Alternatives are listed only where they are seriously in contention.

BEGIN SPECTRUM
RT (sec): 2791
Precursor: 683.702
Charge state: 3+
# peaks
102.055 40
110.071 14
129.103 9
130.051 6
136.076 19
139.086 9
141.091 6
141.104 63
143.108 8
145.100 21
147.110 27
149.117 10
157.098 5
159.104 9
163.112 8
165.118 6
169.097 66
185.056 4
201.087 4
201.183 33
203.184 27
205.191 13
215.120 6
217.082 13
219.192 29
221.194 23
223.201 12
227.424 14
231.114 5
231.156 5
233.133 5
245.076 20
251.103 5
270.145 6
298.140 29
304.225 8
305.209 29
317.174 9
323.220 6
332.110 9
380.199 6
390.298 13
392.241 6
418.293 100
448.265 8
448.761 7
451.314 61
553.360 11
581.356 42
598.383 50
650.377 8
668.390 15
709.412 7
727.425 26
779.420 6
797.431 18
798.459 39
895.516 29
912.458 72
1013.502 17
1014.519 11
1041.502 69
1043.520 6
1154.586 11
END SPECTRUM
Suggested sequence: [iTRAQ8plex]-LYSEDELPAEFK[iTRAQ8plex], probability 99%
Molecular formula: C80[13C]14H145N19[15N]2O29
Monoisotopic mass: 2048.0927 Da
Intensity explained: 65%
Cleavages seen: 11 of 11
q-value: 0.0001
Source protein: Cilia and flagella associated protein 20 (CFAP20, A0A452G3S0)
Organism: Capra hircus
Order not fixed by the main ion series: none
Peak identities: b1 418.293 | b5 912.458 | b6 1041.502 | PA internal 169.097 | y1 451.314 | y2 598.383 | b2 581.356 | E immonium 102.055 | y4 798.459 | PAE internal 298.140 | whole tag 305.209 | y5 895.516 | y3 727.425 | ED internal 245.076 | Y immonium 136.076 | b4 797.431 | a6 1013.502 | b3 668.390 | a1 390.298 | SE internal 217.082 | a2 553.360 | b7 1154.586 | SED internal 332.110 | y5^2 448.265 | b3-H2O 650.377 | y3-H2O 709.412 | b4-H2O 779.420 | YS internal 251.103 | AE internal 201.087

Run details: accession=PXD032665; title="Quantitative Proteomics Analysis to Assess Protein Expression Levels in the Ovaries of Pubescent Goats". Organism of origin: Capra hircus. The proteins were cleaved with trypsin. The experiment used Q Exactive HF as its mass spectrometer.